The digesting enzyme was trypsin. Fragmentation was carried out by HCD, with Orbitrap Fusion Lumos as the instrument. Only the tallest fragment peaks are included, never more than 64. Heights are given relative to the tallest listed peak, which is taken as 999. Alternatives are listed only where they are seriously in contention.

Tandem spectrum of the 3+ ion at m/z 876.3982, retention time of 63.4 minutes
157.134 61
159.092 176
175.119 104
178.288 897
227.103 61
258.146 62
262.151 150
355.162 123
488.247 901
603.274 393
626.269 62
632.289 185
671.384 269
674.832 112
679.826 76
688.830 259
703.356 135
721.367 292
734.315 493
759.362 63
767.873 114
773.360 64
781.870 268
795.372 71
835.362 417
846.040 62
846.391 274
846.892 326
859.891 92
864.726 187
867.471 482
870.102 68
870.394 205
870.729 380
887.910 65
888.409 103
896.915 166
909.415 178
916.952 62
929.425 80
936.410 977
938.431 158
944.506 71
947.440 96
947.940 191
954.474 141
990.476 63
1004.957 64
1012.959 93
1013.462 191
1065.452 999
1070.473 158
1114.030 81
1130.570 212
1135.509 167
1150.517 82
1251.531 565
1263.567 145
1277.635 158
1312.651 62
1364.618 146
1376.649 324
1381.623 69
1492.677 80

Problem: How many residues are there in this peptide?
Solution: 22 residues.

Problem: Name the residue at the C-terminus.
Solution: Residue: arginine (R).

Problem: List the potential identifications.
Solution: YKGLGEM(+15.99)NPEQLWETTMDPESR (prob. 0.99)

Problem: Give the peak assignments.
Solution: [(1065.452, "y9+"), (936.410, "y8+"), (488.247, "y4+"), (1251.531, "y10+"), (734.315, "y6+"), (835.362, "y7+"), (603.274, "y5+"), (870.729, "parent-NH3+++"), (846.892, "b14++ iso1"), (1376.649, "b12+"), (846.391, "b14++"), (781.870, "b13++"), (688.830, "b12++"), (870.394, "parent-H2O+++"), (947.940, "b16++ iso1"), (1013.462, "b17++ iso1"), (632.289, "b11++"), (909.415, "b8+"), (159.092, "immonium W"), (1135.509, "b10+"), (896.915, "b15++"), (938.431, "b16-H2O++"), (1070.473, "b18++"), (262.151, "y2+"), (1364.618, "y11+"), (1263.567, "b11+"), (355.162, "int PEQ"), (175.119, "y1+"), (888.409, "b15-NH3++"), (947.440, "b16++"), (1012.959, "b17++"), (859.891, "y14++"), (1492.677, "y12+"), (679.826, "b12-H2O++"), (795.372, "b7+"), (887.910, "b15-H2O++"), (773.360, "b13-NH3++"), (1312.651, "b12-CH4SO+"), (626.269, "y10++"), (227.103, "int PE")]

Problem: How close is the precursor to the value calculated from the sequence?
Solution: Compared with the calculated m/z (876.3966), the error amounts to +1.8 ppm.

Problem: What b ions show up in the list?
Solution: b7, b8, b10, b11, b12, b13, b14, b15, b16, b17 and b18.